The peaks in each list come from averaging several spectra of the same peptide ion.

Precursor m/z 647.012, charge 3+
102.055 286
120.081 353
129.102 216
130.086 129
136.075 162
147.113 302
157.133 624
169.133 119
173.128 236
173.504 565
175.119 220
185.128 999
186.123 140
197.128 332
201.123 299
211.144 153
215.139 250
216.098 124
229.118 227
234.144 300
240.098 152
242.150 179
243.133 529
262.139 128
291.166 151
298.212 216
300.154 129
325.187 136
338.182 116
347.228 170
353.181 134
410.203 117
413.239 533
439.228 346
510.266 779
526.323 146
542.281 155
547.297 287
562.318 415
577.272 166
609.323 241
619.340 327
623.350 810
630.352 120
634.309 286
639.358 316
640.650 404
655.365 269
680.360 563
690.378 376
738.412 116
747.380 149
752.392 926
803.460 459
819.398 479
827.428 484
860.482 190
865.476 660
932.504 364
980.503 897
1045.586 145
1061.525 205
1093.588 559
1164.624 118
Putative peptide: ELM[Oxidation]SGKLALDIEIATYR
Reliability: 99%
Formula: C85H143N21O28S | Calculated monoisotopic mass: 1938.0132 Da | Explained intensity: 40% | Bond coverage: 12 of 16 | Order not fixed by the main ion series: E1-L2, M3-K6
Identified fragments:
- 102.055: a1
- 136.075: imm. Y
- 175.119: y1
- 215.139: a2
- 243.133: b2
- 298.212: int(LAL)
- 300.154: int(ALD)
- 338.182: y2
- 413.239: int(LALD)
- 439.228: y3
- 510.266: y4
- 547.297: y9++
- 623.350: y5
- 630.352: y11-H2O++
- 639.358: y11++
- 752.392: y6
- 865.476: y7
- 980.503: y8
- 1093.588: y9
- 1164.624: y10

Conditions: Biological source: Homo sapiens. The spectra were recorded with HCD fragmentation.